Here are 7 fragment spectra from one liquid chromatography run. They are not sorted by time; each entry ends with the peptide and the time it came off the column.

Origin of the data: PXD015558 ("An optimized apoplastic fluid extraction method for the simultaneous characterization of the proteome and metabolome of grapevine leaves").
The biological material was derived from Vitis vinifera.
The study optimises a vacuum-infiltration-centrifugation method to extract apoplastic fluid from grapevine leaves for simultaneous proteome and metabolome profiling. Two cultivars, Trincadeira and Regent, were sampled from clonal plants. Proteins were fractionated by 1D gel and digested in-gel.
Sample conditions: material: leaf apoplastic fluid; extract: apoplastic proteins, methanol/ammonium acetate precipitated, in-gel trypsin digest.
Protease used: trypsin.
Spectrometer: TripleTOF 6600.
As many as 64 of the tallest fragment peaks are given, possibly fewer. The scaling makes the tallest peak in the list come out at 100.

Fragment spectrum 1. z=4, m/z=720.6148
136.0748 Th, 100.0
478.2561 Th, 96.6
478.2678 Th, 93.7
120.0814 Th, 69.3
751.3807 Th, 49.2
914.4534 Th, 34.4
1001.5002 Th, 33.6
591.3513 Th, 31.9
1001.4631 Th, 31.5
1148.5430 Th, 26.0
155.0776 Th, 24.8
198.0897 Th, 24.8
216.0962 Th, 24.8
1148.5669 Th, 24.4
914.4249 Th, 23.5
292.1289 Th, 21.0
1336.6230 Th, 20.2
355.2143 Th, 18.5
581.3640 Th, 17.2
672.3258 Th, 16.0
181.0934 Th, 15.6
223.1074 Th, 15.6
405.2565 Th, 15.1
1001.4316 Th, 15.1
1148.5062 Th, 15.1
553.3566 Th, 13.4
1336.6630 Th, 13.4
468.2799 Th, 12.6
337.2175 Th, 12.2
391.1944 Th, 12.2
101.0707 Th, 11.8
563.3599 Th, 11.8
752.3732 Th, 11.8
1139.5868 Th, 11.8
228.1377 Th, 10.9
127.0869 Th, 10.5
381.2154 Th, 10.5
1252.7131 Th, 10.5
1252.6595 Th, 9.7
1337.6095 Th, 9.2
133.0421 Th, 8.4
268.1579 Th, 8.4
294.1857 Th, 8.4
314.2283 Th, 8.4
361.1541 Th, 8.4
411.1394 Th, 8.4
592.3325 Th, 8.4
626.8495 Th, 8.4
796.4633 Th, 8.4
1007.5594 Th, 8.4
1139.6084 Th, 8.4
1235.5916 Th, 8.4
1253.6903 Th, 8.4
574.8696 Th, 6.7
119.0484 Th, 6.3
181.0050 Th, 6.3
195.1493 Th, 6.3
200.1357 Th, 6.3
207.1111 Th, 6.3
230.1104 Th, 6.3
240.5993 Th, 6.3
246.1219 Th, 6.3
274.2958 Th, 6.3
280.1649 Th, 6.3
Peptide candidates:
#1 GPLSLLSQTQNLYQSTFSYC[+57.0215]LPSFK, probability 0.99
Explained peaks:
* 136.0748 = imm(Y)
* 478.2678 = y4
* 120.0814 = imm(F)
* 751.3807 = y6
* 914.4534 = y7
* 591.3513 = y5
* 1001.4631 = y8
* 1148.5430 = y9
* 155.0776 = b2
* 198.0897 = SQ-H2O internal
* 216.0962 = SQ internal
* 292.1289 = YQ internal
* 1336.6230 = y11
* 581.3640 = b6
* 468.2799 = b5
* 391.1944 = NLY internal
* 101.0707 = imm(Q)
* 563.3599 = b6-H2O
* 752.3732 = y6 isotope
* 228.1377 = NL internal
* 127.0869 = a2
* 381.2154 = y3
* 1252.7131 = b12
* 1337.6095 = y11 isotope
* 133.0421 = imm(C(cam))
* 268.1579 = b3
* 294.1857 = y2
* 411.1394 = SYC[+57.0215] internal
* 796.4633 = b8
* 1007.5594 = b10-H2O
* 1139.6084 = b11
* 200.1357 = NL-CO internal
* 230.1104 = QT internal
RT (min): 70.0

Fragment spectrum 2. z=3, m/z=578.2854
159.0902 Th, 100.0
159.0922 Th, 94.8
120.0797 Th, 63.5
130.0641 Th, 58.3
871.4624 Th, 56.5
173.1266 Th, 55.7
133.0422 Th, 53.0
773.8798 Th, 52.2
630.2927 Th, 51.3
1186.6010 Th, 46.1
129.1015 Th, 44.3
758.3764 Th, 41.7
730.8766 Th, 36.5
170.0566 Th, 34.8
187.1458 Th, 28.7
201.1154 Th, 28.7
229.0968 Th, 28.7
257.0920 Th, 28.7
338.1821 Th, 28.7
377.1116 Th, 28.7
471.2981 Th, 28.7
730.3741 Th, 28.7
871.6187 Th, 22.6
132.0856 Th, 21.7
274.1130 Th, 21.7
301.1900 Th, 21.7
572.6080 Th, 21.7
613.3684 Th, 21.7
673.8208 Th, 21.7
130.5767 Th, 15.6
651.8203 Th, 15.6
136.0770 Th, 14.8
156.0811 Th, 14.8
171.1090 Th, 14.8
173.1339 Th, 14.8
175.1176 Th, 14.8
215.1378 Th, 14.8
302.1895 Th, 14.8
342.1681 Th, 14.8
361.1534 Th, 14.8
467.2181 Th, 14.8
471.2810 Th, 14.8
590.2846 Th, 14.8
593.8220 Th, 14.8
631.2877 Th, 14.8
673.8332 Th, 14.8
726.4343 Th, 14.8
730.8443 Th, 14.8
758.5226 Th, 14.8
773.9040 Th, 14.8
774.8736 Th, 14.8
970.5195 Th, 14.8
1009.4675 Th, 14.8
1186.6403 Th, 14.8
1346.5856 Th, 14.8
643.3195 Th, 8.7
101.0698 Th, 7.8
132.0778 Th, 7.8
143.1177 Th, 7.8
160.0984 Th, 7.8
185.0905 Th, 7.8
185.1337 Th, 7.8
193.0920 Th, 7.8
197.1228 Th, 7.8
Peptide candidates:
#1 WSIC[+57.0215]SEVLKYEYR, probability 0.99
Explained peaks:
* 159.0922 = imm(W)
* 871.4624 = y6
* 133.0422 = imm(C(cam))
* 773.8798 = y12++
* 630.2927 = y4
* 1186.6010 = y9
* 758.3764 = y5
* 730.8766 = y11++ isotope
* 338.1821 = y2
* 377.1116 = C[+57.0215]SE internal
* 730.3741 = y11++
* 274.1130 = b2
* 572.6080 = prec-NH3+++
* 673.8208 = y10++
* 136.0770 = imm(Y)
* 175.1176 = y1
* 361.1534 = SIC[+57.0215] internal
* 467.2181 = y3
* 593.8220 = y9++
* 631.2877 = y4 isotope
* 970.5195 = y7
* 160.0984 = imm(W) isotope
RT (min): 47.4

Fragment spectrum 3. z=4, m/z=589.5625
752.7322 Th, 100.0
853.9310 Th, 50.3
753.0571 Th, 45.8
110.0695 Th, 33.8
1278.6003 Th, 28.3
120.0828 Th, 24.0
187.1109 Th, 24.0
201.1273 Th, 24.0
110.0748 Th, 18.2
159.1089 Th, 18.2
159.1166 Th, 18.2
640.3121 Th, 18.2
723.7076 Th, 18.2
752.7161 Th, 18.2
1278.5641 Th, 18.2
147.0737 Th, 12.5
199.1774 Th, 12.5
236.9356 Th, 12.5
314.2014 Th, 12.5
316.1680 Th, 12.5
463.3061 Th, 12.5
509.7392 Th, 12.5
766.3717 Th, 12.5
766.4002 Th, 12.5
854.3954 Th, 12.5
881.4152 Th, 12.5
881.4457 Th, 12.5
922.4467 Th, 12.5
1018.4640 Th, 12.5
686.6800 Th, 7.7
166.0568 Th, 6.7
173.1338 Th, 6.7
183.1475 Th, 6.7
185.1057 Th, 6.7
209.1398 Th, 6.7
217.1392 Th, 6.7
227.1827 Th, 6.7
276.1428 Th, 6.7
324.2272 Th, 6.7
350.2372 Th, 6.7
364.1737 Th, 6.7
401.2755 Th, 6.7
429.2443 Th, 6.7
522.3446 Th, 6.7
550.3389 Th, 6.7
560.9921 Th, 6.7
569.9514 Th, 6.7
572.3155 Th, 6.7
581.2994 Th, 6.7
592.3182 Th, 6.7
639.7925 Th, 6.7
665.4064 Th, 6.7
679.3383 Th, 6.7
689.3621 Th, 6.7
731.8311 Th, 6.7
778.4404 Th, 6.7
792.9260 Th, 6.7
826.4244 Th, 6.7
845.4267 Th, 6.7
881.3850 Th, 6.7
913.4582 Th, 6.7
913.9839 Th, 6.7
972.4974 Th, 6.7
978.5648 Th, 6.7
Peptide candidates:
#1 VSLIVHPFALPYHDNAFATSR, probability 0.99
Explained peaks:
* 853.9310 = y15++
* 753.0571 = y20+++ isotope
* 110.0695 = imm(H)
* 1278.6003 = y11
* 120.0828 = imm(F)
* 187.1109 = b2
* 159.1166 = a2
* 723.7076 = y19+++
* 752.7161 = y20+++
* 314.2014 = SLI internal
* 316.1680 = PFA internal
* 463.3061 = LIVH internal
* 509.7392 = y9++
* 766.3717 = y7
* 881.4152 = y8
* 922.4467 = y16++
* 1018.4640 = y9
* 429.2443 = PFAL internal
* 581.2994 = y5
* 592.3182 = b16+++
* 639.7925 = y11++
* 689.3621 = PFALPY internal
* 731.8311 = y13++
* 845.4267 = y15-NH3++
* 913.4582 = y16-H2O++
RT (min): 48.1

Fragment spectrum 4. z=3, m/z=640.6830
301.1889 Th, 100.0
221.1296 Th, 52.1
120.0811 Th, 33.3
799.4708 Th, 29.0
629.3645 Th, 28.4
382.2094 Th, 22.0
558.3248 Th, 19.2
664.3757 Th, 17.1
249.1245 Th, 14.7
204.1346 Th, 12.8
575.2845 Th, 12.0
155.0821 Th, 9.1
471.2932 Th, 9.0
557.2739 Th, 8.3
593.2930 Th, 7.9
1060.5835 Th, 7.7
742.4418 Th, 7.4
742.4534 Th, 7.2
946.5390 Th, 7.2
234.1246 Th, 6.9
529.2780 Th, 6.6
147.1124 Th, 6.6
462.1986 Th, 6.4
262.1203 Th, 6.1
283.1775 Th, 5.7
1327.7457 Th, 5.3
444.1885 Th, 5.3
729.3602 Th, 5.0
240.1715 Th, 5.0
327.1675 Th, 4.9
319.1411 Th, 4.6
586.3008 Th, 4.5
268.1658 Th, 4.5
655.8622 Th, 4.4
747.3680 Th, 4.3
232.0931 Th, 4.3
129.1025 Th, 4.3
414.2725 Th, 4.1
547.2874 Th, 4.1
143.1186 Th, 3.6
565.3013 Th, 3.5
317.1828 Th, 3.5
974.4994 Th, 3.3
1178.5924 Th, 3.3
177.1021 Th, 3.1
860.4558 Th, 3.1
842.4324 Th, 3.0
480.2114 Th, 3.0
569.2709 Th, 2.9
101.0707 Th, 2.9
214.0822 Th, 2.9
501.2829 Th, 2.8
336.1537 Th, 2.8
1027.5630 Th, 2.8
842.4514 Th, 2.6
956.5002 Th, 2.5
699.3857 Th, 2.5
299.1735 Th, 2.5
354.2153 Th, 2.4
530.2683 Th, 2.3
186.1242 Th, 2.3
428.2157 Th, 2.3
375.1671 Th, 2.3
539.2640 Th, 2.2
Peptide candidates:
#1 TFSGSIPGINFGLASGLPGK, probability 0.99
Explained peaks:
* 301.1889 = y3
* 221.1296 = a2
* 120.0811 = imm(F)
* 799.4708 = y9
* 629.3645 = y7
* 382.2094 = PGIN internal
* 558.3248 = y6
* 664.3757 = y14++
* 249.1245 = b2
* 204.1346 = y2
* 575.2845 = b6-H2O
* 155.0821 = PG internal
* 471.2932 = y5
* 593.2930 = b6
* 1060.5835 = y11
* 742.4418 = y8
* 946.5390 = y10
* 234.1246 = NF-CO internal
* 529.2780 = PGINF internal
* 147.1124 = y1
* 462.1986 = b5-H2O
* 262.1203 = NF internal
* 283.1775 = y3-H2O
* 1327.7457 = y14
* 729.3602 = b8-H2O
* 319.1411 = NFG internal
* 586.3008 = PGINFG internal
* 268.1658 = IPG internal
* 655.8622 = y14-NH3++
* 747.3680 = b8
* 232.0931 = SGS internal
* 129.1025 = y1-H2O
* 414.2725 = y4
* 565.3013 = a6
* 974.4994 = b10
* 1178.5924 = b12
* 860.4558 = b9
* 480.2114 = b5
* 214.0822 = SGS-H2O internal
* 336.1537 = b3
* 186.1242 = y2-H2O
* 375.1671 = b4-H2O
RT (min): 57.2

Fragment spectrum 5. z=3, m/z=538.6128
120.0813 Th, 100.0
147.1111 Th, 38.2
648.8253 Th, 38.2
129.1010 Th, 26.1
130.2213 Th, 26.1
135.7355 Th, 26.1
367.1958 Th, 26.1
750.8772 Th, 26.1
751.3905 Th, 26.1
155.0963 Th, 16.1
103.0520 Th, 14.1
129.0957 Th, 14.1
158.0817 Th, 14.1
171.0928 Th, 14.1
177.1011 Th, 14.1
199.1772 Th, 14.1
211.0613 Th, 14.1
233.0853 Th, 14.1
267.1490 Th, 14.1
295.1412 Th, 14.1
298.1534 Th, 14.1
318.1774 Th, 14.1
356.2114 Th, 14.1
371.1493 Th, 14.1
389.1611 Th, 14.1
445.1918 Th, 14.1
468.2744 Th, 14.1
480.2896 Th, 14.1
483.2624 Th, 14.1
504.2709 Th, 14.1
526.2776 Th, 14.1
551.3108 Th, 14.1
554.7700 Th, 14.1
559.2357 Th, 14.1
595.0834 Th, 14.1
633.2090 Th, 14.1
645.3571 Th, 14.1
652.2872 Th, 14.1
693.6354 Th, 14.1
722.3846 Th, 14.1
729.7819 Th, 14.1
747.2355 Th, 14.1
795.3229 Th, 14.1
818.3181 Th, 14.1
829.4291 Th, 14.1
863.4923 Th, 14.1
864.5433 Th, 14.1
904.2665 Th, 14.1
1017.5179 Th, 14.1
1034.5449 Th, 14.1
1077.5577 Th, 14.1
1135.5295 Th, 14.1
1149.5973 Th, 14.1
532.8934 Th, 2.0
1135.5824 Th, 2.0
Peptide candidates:
#1 LGFFDGNPSKAIYGK, probability 0.90
Explained peaks:
* 120.0813 = imm(F)
* 147.1111 = y1
* 648.8253 = y12++
* 129.1010 = y1-H2O
* 367.1958 = y3
* 750.8772 = y14++
* 751.3905 = y14++ isotope
* 318.1774 = b3
* 480.2896 = y4
* 551.3108 = y5
* 722.3846 = y13++
* 863.4923 = y8
* 1017.5179 = y10-NH3
* 1034.5449 = y10
* 1149.5973 = y11
RT (min): 42.5

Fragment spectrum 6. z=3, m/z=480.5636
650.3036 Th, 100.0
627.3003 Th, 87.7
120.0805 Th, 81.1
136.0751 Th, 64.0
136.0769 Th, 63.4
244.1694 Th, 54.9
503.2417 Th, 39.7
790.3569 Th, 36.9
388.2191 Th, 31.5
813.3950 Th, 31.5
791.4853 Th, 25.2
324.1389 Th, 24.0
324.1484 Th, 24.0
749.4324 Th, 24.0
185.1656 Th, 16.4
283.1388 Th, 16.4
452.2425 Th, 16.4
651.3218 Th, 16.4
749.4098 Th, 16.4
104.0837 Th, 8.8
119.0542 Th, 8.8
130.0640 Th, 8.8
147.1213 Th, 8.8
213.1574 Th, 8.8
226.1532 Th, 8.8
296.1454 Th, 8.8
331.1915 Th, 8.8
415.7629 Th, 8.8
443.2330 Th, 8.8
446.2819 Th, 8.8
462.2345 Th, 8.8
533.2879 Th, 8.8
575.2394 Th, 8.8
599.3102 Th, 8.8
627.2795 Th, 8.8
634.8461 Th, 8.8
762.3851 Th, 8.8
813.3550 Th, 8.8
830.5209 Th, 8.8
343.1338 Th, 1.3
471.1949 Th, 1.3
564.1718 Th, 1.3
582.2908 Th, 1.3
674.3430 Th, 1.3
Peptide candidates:
#1 HWGVFYFDGSPK, probability 0.99
Explained peaks:
* 650.3036 = y6
* 627.3003 = b5
* 120.0805 = imm(F)
* 136.0751 = imm(Y)
* 244.1694 = y2
* 503.2417 = y5
* 790.3569 = b6
* 388.2191 = y4
* 813.3950 = y7
* 324.1484 = b2
* 226.1532 = y2-H2O
* 296.1454 = a2
* 331.1915 = y3
* 462.2345 = b4-H2O
* 599.3102 = a5
RT (min): 45.3

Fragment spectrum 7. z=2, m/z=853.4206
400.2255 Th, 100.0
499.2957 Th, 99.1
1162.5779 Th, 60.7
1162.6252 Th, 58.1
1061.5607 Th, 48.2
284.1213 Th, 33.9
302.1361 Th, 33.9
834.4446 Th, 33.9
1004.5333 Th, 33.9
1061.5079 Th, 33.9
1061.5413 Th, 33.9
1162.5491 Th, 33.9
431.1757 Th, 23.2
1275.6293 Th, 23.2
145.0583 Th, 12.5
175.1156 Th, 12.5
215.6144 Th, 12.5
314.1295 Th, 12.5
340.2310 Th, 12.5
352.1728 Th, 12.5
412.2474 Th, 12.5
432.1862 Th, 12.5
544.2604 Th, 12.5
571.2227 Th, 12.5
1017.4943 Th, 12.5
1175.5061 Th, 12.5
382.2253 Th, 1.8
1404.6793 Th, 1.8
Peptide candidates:
#1 DSVEITGGLGYDVPAGR, probability 0.99
Explained peaks:
* 400.2255 = y4
* 499.2957 = y5
* 1162.5779 = y12
* 284.1213 = b3-H2O
* 302.1361 = b3
* 1004.5333 = y10
* 1061.5413 = y11
* 431.1757 = b4
* 1275.6293 = y13
* 175.1156 = y1
* 432.1862 = b4 isotope
* 544.2604 = b5
* 1404.6793 = y14
RT (min): 42.7